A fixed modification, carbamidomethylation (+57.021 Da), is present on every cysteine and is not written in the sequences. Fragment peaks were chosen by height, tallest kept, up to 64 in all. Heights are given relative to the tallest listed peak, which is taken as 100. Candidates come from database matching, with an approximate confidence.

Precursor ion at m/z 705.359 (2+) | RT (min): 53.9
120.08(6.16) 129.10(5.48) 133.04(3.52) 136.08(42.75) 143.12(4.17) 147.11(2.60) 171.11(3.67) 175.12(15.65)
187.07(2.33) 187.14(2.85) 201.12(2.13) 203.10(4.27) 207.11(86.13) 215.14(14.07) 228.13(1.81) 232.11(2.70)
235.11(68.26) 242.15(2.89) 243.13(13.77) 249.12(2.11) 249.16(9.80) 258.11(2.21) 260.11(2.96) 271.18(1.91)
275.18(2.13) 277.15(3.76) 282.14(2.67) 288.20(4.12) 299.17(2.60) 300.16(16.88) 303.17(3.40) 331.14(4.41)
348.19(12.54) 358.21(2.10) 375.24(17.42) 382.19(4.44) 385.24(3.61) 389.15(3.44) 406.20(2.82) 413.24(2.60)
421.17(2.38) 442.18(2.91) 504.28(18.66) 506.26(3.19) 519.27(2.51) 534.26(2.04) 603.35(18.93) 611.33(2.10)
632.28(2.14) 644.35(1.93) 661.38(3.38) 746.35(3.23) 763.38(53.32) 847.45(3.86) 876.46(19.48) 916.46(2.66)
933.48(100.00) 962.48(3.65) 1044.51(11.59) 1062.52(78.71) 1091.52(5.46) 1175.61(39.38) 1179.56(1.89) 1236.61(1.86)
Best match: AYLEGLCVESLR - very strong
Calculated monoisotopic mass: 1408.7021 Da
Explained intensity: 90%
Neutral mass: 1408.703 Da
Peak assignments:
mz,ion
175.12,y(1) +R
288.20,y(2) +L
375.24,y(3) +S
504.28,y(4) +E
603.35,y(5) +V
763.38,y(6) +C
382.19,y(6) 2+
876.46,y(7) +L
933.48,y(8) +G
1062.52,y(9) +E
1175.61,y(10) +L
235.11,b(2) +AY
348.19,b(3) +L
534.26,b(5) +EG
271.18,y(2)-NH3
358.21,y(3)-NH3
746.35,y(6)-NH3
916.46,y(8)-NH3
1044.51,y(9)-H2O
207.11,a(2)
506.26,a(5)
143.12,int. GL-CO
171.11,int. GL
187.07,int. EG
201.12,int. SL
215.14,int. LE-CO
232.11,int. CV-CO
243.13,int. LE
249.16,int. YL-CO
260.11,int. CV
277.15,int. YL
282.14,int. LEG-H2O
300.16,int. LEG
331.14,int. GLC
389.15,int. CVE
406.20,int. YLE
413.24,int. LEGL
133.04,immonium C(cam)
136.08,immonium Y

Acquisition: Taxon: Homo sapiens. The sample: clinical group: histologically normal; time: adult; material: monocytes; extract: basic reversed-phase peptide fractionation; method: basic reversed-phase fractionation, LTQ Orbitrap Elite; fraction: 14. The experiment used HCD for fragmentation.